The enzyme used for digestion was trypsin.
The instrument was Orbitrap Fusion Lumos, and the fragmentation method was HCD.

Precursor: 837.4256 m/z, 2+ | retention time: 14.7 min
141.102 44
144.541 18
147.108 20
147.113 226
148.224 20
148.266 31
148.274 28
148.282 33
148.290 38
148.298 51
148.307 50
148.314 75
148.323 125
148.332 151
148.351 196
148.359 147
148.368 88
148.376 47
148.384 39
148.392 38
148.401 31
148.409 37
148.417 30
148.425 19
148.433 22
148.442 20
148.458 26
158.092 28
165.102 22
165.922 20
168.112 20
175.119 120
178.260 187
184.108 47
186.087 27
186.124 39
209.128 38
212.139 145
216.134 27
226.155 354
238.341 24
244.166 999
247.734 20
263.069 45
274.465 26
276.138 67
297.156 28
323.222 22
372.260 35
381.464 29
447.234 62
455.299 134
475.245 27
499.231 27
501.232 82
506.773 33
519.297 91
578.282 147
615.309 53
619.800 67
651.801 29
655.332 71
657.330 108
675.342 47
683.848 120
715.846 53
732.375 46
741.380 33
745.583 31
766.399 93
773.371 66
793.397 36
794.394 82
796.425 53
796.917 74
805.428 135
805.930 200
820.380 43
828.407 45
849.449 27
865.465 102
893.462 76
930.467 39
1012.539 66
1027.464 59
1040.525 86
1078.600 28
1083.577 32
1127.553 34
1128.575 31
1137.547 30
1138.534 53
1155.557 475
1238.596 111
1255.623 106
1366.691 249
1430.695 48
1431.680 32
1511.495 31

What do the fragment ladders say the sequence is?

Precursor m/z = 837.4256, charge = 2+, neutral mass = 1672.837 Da.

y series from the C-terminal end, starting value H2O + H+ (19.018):
y1 147.113: +128.095 = K
y2 244.166: +97.053 = P
y3 372.260: +128.094 = K
y4 519.297: +147.037 = M(+15.99)
Difference between MH+ and the last y ion: 1154.55 = an unread stretch

From a start of one proton (1.007), the b ions read from the N-terminal end:
b2 186.124: +185.117 = maybe G + K; order not shown
b 501.232: +315.108 = maybe E + W; order not shown
b 657.330: +156.098 = R
b 794.394: +137.064 = H
b 893.462: +99.068 = V
b 1040.525: +147.063 = F
b 1155.557: +115.032 = D
b 1430.695: +275.138 = maybe F + Q, or K + M(+15.99); order not shown
From the final b ion to the whole peptide (MH+ minus water): 225.14 = maybe K + P; order not shown

Together the steps give (185.117 Da)(315.108 Da)RHVFDM[Oxidation]KPK, with each open stretch written as its mass.

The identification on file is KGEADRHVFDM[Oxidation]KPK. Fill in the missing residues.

KG weighs 185.116, for the gap of 185.117.
EAD weighs 315.107, for the gap of 315.108.
Total: 1672.836 Da calculated, 1672.837 Da from the precursor.

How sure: 0.99
Matched peaks: y1 = 147.11, y2 = 244.17, y3 = 372.26, y4 = 519.30, y13++ = 773.37, b2 = 186.12, b5 = 501.23, b6 = 657.33, b7 = 794.39, b8 = 893.46, b8++ = 447.23, b9 = 1040.53, b10 = 1155.56, b10++ = 578.28, b11++ = 651.80, b12 = 1430.70, b12++ = 715.85, y2-H2O = 226.16, y4-CH4SO = 455.30, y13-CH4SO++ = 741.38, b2-H2O = 168.11, b3-H2O = 297.16, b10-H2O = 1137.55, b10-NH3 = 1138.53, b11-CH4SO = 1238.60, b12-CH4SO = 1366.69, a7 = 766.40, a8 = 865.47, a9 = 1012.54, a10 = 1127.55, parent-CH4SO++ = 805.43, int HVFD = 499.23, parent-CH4SO++ 13C = 805.93